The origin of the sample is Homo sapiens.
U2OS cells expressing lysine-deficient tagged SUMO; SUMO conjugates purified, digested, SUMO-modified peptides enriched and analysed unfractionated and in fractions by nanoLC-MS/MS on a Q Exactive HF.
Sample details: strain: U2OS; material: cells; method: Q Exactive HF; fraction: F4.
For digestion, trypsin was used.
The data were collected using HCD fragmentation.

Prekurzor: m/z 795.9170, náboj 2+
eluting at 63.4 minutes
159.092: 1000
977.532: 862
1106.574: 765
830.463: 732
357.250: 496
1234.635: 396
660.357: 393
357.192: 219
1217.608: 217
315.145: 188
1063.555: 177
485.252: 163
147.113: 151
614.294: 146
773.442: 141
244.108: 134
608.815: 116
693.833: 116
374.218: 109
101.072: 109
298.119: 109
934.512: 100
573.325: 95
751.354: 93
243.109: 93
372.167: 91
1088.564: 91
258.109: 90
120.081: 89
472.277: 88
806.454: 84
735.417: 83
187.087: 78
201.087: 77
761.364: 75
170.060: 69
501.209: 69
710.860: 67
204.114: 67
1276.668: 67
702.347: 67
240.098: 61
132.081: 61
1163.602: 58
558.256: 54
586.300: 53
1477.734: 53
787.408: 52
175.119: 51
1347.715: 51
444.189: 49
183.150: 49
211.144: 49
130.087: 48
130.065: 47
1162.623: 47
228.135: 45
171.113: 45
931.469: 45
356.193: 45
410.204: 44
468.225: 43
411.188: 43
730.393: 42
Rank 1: LGWQEFGLSTDPIK (prob. 99%)
Mods: none
Precursor error: +6.6 ppm
Share of listed intensity explained: 79%
Bond coverage: 12 of 13
Protein's organism: Homo sapiens
Observed mass: 1589.819 Da
Peak annotations: 147.113 y(1)+ | 357.250 y(3)+ | 472.277 y(4)+ | 573.325 y(5)+ | 660.357 y(6)+ | 773.442 y(7)+ | 830.463 y(8)+ | 977.532 y(9)+ | 1106.574 y(10)+ | 1234.635 y(11)+ | 710.860 y(12)++ | 1477.734 y(13)+ | 171.113 b(2)+ | 357.192 b(3)+ | 485.252 b(4)+ | 614.294 b(5)+ | 761.364 b(6)+ | 931.469 b(8)+ | 130.087 y(1)-NH3+ | 1088.564 y(10)-H2O+ | 1217.608 y(11)-NH3+ | 608.815 y(11)-H2O++ | 702.347 y(12)-NH3++ | 468.225 b(4)-NH3+ | 586.300 a(5)+ | 183.150 int. PI-CO | 211.144 int. PI | 240.098 int. QE-H2O | 244.108 int. GW | 258.109 int. QE | 315.145 int. WQ | 372.167 int. GWQ | 444.189 int. WQE | 501.209 int. GWQE | 101.072 immonium Q | 120.081 immonium F | 159.092 immonium W